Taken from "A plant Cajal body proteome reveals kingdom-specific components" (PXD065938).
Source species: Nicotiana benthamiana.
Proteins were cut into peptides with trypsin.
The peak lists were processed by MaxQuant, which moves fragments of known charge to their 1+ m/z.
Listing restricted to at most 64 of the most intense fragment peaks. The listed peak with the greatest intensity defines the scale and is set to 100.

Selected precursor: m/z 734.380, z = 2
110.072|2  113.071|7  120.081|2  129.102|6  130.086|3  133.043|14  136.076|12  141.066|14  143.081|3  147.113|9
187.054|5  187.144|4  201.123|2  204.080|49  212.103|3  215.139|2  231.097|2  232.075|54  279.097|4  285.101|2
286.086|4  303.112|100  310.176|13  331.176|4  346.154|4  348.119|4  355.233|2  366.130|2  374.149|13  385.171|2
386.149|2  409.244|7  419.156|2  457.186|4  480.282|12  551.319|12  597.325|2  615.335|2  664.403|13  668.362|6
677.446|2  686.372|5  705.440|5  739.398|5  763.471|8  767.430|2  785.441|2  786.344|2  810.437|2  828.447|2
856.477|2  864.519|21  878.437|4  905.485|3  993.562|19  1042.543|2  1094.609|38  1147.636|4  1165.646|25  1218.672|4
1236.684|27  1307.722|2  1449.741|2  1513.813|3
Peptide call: C(+57.02)AAATETVLAAVYK
Reliability: 99%
Modifications: carbamidomethylation on C1
Matched intensity: 81%
Residues whose order the peaks leave open: none
Assignments: 129.102 y1-H2O | 130.086 y1-NH3 | 133.043 a1 | 136.076 immonium Y | 143.081 internal-AA | 147.113 y1 | 201.123 internal-TV | 204.080 a2 | 231.097 internal-TE | 232.075 b2 | 285.101 b3-H2O | 303.112 b3 | 310.176 y2 | 346.154 a4 | 355.233 internal-VLAA | 374.149 b4 | 409.244 y3 | 457.186 b5-H2O | 480.282 y4 | 551.319 y5 | 664.403 y6 | 763.471 y7 | 786.344 b8-H2O | 864.519 y8 | 993.562 y9 | 1094.609 y10 | 1147.636 y11-H2O | 1165.646 y11 | 1218.672 y12-H2O | 1236.684 y12 | 1307.722 y13